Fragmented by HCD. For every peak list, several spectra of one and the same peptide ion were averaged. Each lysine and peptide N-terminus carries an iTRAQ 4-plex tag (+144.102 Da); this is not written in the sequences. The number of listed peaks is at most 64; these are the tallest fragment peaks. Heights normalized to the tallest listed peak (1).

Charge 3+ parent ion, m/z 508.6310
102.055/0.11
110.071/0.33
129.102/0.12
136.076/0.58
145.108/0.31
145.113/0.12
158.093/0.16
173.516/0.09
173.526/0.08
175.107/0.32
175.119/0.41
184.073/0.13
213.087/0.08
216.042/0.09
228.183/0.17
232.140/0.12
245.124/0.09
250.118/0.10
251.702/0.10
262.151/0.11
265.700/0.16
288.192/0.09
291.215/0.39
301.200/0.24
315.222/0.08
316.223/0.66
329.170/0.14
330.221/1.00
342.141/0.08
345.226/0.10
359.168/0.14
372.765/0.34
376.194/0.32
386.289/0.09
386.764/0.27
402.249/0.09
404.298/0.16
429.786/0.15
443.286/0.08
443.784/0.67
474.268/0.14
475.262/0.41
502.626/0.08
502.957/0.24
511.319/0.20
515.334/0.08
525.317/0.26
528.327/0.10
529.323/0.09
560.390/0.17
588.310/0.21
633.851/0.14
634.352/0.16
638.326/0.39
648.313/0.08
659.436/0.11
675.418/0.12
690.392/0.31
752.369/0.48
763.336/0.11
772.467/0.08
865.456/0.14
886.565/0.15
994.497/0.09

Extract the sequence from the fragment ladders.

The precursor at m/z 508.6310, charge 3+, has a neutral mass of 1522.871 Da.

Series: y; read from: C-terminus; start: water plus a proton (19.018):
y1 175.119: +156.101 = R
y2 262.151: +87.032 = S
y3 376.194: +114.043 = N
y4 475.262: +99.068 = V
y5 638.326: +163.064 = Y
y6 752.369: +114.043 = N
y7 865.456: +113.087 = L/I
y8 994.497: +129.041 = E
Intact peptide (MH+) less the final y ion: 529.38 = perhaps K(+144.10) + L/I, after taking off the terminal +144.10 (order unknown)

b series from the N-terminal end, starting value H+ (1.007):
b? 659.436: +658.429 = a gap of unknown composition
b? 886.565: +227.129 = perhaps A + R, or L/I + N, or Q + V (order unknown)

Partial sequence: <gap 529.38>ELNYVNSR. L stands for leucine or isoleucine, which have the same mass.

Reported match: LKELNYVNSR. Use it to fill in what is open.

Gap 529.38 -> [+144.1021]-LK[+144.1021] (529.383)
Total: 1522.871 Da calculated, 1522.871 Da from the precursor.

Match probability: 99%
Labelled peaks:
102.055	immonium E
136.076	immonium Y
145.108	intact tag
158.093	y1-NH3
175.119	y1
245.124	y2-NH3
262.151	y2
265.700	b2++
330.221	b3++
359.168	y3-NH3
376.194	y3
386.764	b4++
402.249	internal-KE
443.784	b5++
475.262	y4
502.626	precursor-H2O+++
502.957	precursor-NH3+++
515.334	internal-KEL
525.317	b6++
633.851	y9++
634.352	y9++ isotope
638.326	y5
659.436	b3
752.369	y6
865.456	y7
886.565	b5
994.497	y8